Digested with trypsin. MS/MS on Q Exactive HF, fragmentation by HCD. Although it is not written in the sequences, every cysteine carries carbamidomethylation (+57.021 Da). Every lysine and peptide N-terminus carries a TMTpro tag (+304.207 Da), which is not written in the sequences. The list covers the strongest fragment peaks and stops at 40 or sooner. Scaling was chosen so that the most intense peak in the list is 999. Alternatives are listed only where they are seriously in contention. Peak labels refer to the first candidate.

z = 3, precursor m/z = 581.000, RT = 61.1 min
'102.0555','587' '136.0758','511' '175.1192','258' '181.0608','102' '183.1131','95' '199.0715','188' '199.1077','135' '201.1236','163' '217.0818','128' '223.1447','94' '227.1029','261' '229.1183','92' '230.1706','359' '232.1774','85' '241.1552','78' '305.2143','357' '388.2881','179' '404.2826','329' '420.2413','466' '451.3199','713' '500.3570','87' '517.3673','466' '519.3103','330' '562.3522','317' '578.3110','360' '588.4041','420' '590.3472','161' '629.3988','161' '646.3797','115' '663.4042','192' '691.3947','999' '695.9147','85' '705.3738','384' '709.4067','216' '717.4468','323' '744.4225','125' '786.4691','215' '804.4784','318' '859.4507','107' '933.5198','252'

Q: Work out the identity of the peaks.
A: y1 (451.3199); y3 (709.4067); b1 (420.2413); b3 (578.3110); b4 (691.3947); b5 (804.4784); b6 (933.5198); y2-H2O (562.3522); b5-H2O (786.4691); a4 (663.4042); immonium E (102.0555); whole tag (305.2143)

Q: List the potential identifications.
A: DTGLIEVEEK
Probability: 0.99

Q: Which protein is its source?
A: Histone deacetylase 15 (HDA15, Q8GXJ1), residues 130 to 139; the same sequence is also encoded elsewhere (other genes: 2).

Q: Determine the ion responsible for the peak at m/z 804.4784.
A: The ion at m/z 804.4784 is b5, corresponding to the first 5 residues (DTGLI), charge 1+.